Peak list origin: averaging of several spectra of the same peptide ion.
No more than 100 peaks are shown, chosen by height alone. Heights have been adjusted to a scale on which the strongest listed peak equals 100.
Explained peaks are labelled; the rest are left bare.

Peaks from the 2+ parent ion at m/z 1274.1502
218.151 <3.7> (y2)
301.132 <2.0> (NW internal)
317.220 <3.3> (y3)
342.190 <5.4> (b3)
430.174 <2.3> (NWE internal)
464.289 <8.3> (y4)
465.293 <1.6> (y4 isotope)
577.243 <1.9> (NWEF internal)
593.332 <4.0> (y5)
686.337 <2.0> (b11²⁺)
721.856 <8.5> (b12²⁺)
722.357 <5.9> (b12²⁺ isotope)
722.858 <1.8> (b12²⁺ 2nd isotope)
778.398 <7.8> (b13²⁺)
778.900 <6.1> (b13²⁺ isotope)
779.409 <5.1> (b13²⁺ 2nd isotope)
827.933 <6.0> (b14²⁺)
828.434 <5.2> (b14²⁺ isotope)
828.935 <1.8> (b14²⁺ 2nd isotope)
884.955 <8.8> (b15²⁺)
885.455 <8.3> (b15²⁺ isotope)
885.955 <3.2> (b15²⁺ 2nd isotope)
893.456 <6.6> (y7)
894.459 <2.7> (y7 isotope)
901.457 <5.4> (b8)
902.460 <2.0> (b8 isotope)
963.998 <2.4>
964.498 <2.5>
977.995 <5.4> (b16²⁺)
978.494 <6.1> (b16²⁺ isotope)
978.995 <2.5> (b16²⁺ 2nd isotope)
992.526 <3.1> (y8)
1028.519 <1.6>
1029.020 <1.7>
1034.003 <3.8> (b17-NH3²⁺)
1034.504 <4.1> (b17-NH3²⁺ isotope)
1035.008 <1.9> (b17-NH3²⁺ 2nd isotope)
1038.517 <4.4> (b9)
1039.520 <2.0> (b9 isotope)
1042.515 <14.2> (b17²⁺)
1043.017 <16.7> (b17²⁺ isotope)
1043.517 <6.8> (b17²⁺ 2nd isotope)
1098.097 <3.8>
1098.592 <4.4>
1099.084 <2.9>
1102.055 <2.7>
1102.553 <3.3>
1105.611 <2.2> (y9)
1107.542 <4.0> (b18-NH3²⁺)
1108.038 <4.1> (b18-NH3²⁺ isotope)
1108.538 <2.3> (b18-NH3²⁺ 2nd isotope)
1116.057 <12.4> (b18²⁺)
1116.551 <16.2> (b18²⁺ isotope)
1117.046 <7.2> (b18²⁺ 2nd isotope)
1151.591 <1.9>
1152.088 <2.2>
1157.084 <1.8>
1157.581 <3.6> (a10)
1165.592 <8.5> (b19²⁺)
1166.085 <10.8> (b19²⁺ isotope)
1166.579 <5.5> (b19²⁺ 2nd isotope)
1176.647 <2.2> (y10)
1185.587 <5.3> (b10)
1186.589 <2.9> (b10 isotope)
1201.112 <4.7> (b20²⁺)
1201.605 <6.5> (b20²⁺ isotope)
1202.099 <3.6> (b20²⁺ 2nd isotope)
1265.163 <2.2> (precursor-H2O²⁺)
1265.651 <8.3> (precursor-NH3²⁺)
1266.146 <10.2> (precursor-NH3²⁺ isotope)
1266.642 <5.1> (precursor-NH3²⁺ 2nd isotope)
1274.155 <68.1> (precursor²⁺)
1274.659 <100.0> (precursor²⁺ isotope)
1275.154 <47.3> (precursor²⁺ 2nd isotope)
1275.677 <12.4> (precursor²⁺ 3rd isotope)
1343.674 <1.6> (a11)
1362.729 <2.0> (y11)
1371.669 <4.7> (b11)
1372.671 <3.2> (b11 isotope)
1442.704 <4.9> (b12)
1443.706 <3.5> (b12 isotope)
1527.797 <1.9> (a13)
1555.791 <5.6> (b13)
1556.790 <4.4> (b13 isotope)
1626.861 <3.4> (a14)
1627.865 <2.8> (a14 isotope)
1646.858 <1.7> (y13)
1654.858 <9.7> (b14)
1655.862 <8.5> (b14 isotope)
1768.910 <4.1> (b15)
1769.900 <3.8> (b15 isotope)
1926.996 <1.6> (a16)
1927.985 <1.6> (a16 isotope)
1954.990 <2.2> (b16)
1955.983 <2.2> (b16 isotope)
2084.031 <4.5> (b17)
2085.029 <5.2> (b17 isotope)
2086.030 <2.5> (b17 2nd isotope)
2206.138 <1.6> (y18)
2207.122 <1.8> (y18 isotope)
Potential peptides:
- NARPGYLEHFWALVNWEFVAK (secure, 99%)
Modified residues: none | Chemical formula: C123H171N31O29 | Share of listed intensity explained: 95% | From protein: Superoxide dismutase [Fe] (sodB, P0AGD3)

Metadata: organism=Escherichia coli. The experiment used HCD for fragmentation.